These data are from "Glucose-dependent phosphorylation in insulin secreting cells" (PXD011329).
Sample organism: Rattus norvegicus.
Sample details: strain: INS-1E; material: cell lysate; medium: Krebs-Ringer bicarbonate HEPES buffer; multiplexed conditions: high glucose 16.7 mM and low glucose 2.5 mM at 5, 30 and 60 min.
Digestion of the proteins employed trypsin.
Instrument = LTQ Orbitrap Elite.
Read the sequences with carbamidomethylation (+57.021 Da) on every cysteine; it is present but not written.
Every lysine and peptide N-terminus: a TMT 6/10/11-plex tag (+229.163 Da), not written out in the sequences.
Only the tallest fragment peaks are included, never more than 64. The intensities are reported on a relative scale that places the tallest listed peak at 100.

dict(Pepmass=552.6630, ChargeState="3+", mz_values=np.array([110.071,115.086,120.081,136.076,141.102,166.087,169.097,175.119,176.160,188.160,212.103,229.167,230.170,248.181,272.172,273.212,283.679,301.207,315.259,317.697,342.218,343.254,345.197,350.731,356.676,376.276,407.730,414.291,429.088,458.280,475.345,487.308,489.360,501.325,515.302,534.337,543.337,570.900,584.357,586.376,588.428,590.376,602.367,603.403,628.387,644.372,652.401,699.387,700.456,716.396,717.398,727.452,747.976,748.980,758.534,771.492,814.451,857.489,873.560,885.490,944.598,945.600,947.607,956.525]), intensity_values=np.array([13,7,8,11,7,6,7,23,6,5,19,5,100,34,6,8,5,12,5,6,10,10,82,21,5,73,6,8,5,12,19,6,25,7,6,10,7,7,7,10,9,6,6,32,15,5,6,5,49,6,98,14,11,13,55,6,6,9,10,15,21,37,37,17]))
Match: ALSTDPAAPNLK - 99%
PTMs: only the fixed ones
Molecular formula: C68[13C]8H128N16[15N]2O22
Monoisotopic mass: 1654.9660 Da
Matched intensity: 47%
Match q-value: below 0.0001
Neutral mass: 1654.967 Da
Fragment annotation: 230.17: cleaved tag; 273.21: a1; 301.21: b1; 342.22: y4-NH3(2+); 350.73: y4(2+); 376.28: y1; 414.29: b2; 489.36: y2; 501.33: b3; 584.36: b4-H2O; 586.38: y3-NH3; 602.37: b4; 603.40: y3; 699.39: b5-H2O; 700.46: y4; 717.40: b5; 771.49: y5; 814.45: b6; 857.49: a7; 885.49: b7; 956.53: b8